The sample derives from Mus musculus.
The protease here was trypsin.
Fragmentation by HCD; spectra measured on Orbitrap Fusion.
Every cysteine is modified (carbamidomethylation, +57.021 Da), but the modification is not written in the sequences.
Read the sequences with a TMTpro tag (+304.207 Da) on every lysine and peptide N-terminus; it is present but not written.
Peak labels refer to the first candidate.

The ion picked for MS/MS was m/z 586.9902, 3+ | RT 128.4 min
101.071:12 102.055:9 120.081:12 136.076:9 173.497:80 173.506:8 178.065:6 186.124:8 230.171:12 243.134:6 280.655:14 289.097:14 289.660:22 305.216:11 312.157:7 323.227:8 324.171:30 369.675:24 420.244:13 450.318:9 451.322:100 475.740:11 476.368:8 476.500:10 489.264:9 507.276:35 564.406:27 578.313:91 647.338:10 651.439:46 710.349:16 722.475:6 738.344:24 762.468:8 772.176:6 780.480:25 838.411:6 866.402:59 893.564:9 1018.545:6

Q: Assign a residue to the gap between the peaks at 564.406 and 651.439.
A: Observed 87.033, residue mass 87.032, matched to serine (S).

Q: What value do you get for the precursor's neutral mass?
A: It is 1757.949 Da, since (m/z − 1.00728) × 3 gives that value.

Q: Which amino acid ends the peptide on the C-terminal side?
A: K, lysine.

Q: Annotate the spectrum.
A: {"immonium Q": 101.071, "immonium E": 102.055, "LE internal": 243.134, "CQ internal": 289.097, "whole tag": 305.216, "b(1)": 420.244, "y(1)": 451.322, "b(2)-H2O": 489.264, "b(2)": 507.276, "y(2)": 564.406, "b(3)": 578.313, "y(3)": 651.439, "a(4)": 710.349, "b(4)": 738.344, "y(4)-H2O": 762.468, "y(4)": 780.480, "a(5)": 838.411, "b(5)": 866.402, "y(5)": 893.564}

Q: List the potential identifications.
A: DSACQLESLK, probability 99%

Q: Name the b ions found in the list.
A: b1, b2, b3, b4 and b5.